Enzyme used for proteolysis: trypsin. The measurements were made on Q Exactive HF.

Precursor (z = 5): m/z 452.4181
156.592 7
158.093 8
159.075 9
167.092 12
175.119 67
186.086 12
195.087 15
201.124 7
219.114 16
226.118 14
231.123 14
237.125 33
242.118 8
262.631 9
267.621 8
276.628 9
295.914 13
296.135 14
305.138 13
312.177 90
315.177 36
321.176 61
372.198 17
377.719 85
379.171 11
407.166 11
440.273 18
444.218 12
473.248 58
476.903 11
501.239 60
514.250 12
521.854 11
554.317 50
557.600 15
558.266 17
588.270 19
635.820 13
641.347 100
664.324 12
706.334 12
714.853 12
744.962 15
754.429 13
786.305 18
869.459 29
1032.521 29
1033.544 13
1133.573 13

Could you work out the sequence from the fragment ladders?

Neutral precursor mass: 2257.054 Da, from m/z 452.4181 at charge 5+.

y-ion ladder, read starting at the C-terminus, from H2O plus a proton (19.018):
y1 175.119: +156.101 = R
y2 312.177: +137.058 = H
y3 440.273: +128.096 = K
y4 554.317: +114.044 = N
y5 641.347: +87.030 = S
y6 754.429: +113.082 = L/I
y7 869.459: +115.030 = D
y8 1032.521: +163.062 = Y
y9 1133.573: +101.052 = T
From the last y ion to the whole peptide (MH+): 1124.49 = a stretch of undetermined residues

b ladder, read from the N-terminal end, beginning with a proton (1.007):
b2 159.075: +158.068 = a gap that may be A + S, or G + T (this step gives no order)
b3 315.177: +156.102 = R
b4 372.198: +57.021 = G
b5 501.239: +129.041 = E
b6 588.270: +87.031 = S

Across the two ladders, b 588.270 to the complement of y 1133.573: 537.23 = a stretch of undetermined residues

These singly charged ions give only part of the sequence: [gap 158.068]RGES[gap 537.23]TYDLSNKHR. Mass does not tell L from I, so L stands for either.

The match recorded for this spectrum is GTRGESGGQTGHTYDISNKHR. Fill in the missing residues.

GT weighs 158.069, for the gap of 158.068.
GGQTGH weighs 537.230, for the gap of 537.23.
The whole peptide comes to 2257.058 Da, against 2257.054 measured.

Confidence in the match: firm, 99%
Annotated peaks: 156.59 (y2++); 158.09 (b3++); 159.08 (b2); 167.09 (GH-CO internal); 175.12 (y1); 186.09 (GQ internal); 195.09 (GH internal); 201.12 (IS internal); 242.12 (b5-H2O++); 296.14 (TGH internal); 312.18 (y2); 315.18 (b3); 321.18 (y5++); 372.20 (b4); 377.72 (y6++); 440.27 (y3); 444.22 (TRGE internal); 473.25 (a5); 476.90 (y12+++); 501.24 (b5); 554.32 (y4); 557.60 (y15+++); 588.27 (b6); 635.82 (y10++); 641.35 (y5); 664.32 (y11++); 706.33 (y12-NH3++); 714.85 (y12++); 754.43 (y6); 869.46 (y7); 1032.52 (y8); 1133.57 (y9)